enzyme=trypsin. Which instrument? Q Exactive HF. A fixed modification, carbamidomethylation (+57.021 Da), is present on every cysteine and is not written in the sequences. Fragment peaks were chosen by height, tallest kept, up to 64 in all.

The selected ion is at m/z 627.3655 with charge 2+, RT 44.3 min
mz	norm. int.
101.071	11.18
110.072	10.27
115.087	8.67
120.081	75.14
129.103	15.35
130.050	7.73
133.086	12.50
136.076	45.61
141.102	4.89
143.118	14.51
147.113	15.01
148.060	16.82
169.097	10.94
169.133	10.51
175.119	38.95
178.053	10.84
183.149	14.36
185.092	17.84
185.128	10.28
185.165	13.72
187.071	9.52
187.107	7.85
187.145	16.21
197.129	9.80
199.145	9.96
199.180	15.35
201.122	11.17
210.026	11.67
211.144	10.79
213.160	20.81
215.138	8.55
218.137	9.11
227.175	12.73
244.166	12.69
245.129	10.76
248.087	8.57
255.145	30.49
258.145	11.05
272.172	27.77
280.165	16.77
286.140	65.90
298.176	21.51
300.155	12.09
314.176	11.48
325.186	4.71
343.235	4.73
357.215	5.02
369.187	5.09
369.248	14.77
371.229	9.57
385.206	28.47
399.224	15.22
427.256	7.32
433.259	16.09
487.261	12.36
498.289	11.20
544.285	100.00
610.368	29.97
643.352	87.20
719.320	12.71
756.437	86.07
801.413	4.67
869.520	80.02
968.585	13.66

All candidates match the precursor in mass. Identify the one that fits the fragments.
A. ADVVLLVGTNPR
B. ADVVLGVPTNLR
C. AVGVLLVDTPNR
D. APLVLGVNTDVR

A, i.e. ADVVLLVGTNPR.

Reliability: almost certain
Matched peaks: {"y1": 175.119, "y2": 272.172, "y4": 487.261, "y5": 544.285, "y6": 643.352, "y7": 756.437, "y8": 869.520, "y9": 968.585, "b2": 187.071, "b3": 286.140, "b4": 385.206, "b5": 498.289, "y2-NH3": 255.145, "y3-NH3": 369.187, "a3": 258.145, "a4": 357.215, "int(VL-CO)": 185.165, "int(VV)": 199.145, "int(LL-CO)": 199.180, "int(VL)": 213.160, "int(LL)": 227.175, "int(LVGT)": 371.229, "int(DVVL)": 427.256}